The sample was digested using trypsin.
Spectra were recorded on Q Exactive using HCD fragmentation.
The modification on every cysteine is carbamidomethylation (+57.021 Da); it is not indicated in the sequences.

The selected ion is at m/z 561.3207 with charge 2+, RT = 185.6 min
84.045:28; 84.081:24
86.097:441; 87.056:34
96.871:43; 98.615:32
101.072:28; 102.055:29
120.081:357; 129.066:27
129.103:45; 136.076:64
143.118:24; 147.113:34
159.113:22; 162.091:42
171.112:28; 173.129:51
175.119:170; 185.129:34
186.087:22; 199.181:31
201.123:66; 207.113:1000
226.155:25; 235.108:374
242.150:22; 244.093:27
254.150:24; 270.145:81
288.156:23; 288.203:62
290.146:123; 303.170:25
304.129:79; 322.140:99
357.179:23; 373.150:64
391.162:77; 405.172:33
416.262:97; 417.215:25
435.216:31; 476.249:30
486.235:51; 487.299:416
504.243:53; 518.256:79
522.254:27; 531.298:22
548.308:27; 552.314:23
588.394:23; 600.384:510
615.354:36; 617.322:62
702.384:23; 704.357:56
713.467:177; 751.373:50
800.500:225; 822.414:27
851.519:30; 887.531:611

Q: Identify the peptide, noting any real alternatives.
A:
1. SFSSLIAQLR (confidence 99%)

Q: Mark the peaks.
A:
* 175.119 = y1
* 288.203 = y2
* 416.262 = y3
* 487.299 = y4
* 600.384 = y5
* 713.467 = y6
* 800.500 = y7
* 887.531 = y8
* 235.108 = b2
* 322.140 = b3
* 522.254 = b5
* 304.129 = b3-H2O
* 391.162 = b4-H2O
* 504.243 = b5-H2O
* 207.113 = a2
* 552.314 = p-H2O²⁺
* 173.129 = internal SL-CO
* 185.129 = internal IA
* 201.123 = internal SL
* 242.150 = internal QL
* 270.145 = internal SSL-H2O
* 288.156 = internal SSL
* 84.045 = imm Q-NH3
* 86.097 = imm L/I
* 101.072 = imm Q
* 120.081 = imm F

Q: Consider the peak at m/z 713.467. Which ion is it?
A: The peak at m/z 713.467 belongs to y6, i.e. the last 6 residues (LIAQLR), charge 1+.

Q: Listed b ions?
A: b2, b3 and b5.

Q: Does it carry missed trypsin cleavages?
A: No missed cleavages.